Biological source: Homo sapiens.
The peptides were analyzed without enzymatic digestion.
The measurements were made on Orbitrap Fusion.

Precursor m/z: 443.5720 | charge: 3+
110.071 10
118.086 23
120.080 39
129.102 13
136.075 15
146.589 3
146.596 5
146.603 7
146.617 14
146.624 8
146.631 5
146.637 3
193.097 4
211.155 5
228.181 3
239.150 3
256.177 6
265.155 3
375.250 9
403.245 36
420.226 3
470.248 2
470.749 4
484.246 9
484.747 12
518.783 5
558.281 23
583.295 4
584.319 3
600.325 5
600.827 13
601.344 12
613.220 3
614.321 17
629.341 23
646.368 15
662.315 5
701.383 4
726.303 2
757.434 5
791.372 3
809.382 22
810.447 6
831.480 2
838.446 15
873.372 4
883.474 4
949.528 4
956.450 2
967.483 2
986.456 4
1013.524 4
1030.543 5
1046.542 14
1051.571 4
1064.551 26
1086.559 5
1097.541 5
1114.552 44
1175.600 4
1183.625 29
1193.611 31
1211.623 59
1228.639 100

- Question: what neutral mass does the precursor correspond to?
  (m/z − 1.00728) × 3 = 1327.694 Da.

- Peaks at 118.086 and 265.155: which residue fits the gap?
  The two peaks differ by 147.069; this matches phenylalanine (F), residue mass 147.068.

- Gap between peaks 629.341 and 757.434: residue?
  Taking the difference yields 128.093, in agreement with lysine (K), residue mass 128.095.

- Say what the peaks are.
  118.086 is y1 +V | 265.155 is y2 +F | 256.177 is b2 +RV | 403.245 is b3 +F | 629.341 is b5 +PE | 757.434 is b6 +K | 1064.551 is b9 +GYS | 1211.623 is b10 +F | 239.150 is b2-17 | 120.080 is b2-17^2+ | 1046.542 is b9-18 | 1193.611 is b10-18 | 228.181 is a2 | 375.250 is a3 | 601.344 is a5 | 1183.625 is a10 | 662.315 is internal PEKGYS | 136.075 is imm(Y)

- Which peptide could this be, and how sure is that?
  RVFPEKGYSFV
Conf.: confident, 99%

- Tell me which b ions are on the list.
  b2, b3, b5, b6, b9 and b10.

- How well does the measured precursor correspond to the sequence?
  That is an error of +1.3 ppm, since the calculated m/z is 443.5714.

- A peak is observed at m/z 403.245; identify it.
  The peak at m/z 403.245 belongs to b3, i.e. the first 3 residues (RVF), charge 1+.

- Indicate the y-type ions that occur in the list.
  y1 and y2.